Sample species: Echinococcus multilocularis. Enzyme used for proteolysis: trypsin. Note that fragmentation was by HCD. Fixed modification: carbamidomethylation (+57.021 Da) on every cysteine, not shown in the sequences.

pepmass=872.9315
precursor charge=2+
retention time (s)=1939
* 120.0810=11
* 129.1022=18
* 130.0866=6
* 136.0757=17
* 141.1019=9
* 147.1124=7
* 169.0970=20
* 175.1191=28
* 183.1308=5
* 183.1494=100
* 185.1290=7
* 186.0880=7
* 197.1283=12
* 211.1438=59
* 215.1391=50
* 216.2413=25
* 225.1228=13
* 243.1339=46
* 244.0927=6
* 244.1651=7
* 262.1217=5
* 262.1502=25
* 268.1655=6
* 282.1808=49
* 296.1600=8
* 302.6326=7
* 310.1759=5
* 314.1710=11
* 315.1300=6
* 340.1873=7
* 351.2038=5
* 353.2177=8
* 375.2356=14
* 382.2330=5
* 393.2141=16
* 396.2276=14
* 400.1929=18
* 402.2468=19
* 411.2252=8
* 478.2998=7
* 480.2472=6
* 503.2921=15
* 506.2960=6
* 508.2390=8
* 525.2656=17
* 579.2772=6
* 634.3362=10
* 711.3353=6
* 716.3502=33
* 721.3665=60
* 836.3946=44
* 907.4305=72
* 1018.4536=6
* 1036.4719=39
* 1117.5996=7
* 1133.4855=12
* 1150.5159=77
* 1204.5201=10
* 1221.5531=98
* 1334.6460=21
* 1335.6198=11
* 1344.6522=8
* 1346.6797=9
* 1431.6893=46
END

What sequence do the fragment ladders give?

Since the precursor at m/z 872.9315 has charge 2+, its neutral mass is 1743.848 Da.

y series, C-terminal end first, starting from the mass of water plus a proton (19.018):
y1 175.1191: +156.1013 = R
y2 262.1502: +87.0311 = S
y3 375.2356: +113.0854 = L/I
y4 503.2921: +128.0565 = Q
y5 634.3362: +131.0441 = M
y6 721.3665: +87.0303 = S
y7 836.3946: +115.0281 = D
y8 907.4305: +71.0359 = A
y9 1036.4719: +129.0414 = E
y10 1150.5159: +114.0440 = N
y11 1221.5531: +71.0372 = A
y12 1334.6460: +113.0929 = L/I
y13 1431.6893: +97.0433 = P
Remaining mass between the last y ion and MH+: 313.17 = a gap, left open

b-ion ladder, read starting at the N-terminus, from a single proton (1.007):
b2 243.1339: +242.1266 = a gap (could be E + L/I, or K + N, in either order)
b3 314.1710: +71.0371 = A
b4 411.2252: +97.0542 = P

These singly charged ions give only part of the sequence: <gap 242.1266>APLANEADSMQLSR. Read L as L or I.

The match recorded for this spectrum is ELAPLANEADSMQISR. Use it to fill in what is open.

242.1266: EL, 242.127 by calculation
Calculated mass 1743.846 Da; observed 1743.848 Da.

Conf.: 0.99
Ion assignments: internal AP-CO at 141.1019, internal AP at 169.0970, y1 at 175.1191, internal PL-CO at 183.1494, internal LA at 185.1290, internal AN at 186.0880, internal PL at 211.1438, a2 at 215.1391, b2-H2O at 225.1228, b2 at 243.1339, internal NE at 244.0927, y2 at 262.1502, internal LAP at 282.1808, b3-H2O at 296.1600, b3 at 314.1710, internal ANE at 315.1300, internal APLA at 353.2177, y3 at 375.2356, b4-H2O at 393.2141, internal PLAN at 396.2276, b4 at 411.2252, y4 at 503.2921, b5-H2O at 506.2960, internal PLANE at 525.2656, y5 at 634.3362, y13^2 at 716.3502, y6 at 721.3665, y7 at 836.3946, y8 at 907.4305, y9-H2O at 1018.4536, y9 at 1036.4719, y10-NH3 at 1133.4855, y10 at 1150.5159, y11-NH3 at 1204.5201, y11 at 1221.5531, y12 at 1334.6460, y13 at 1431.6893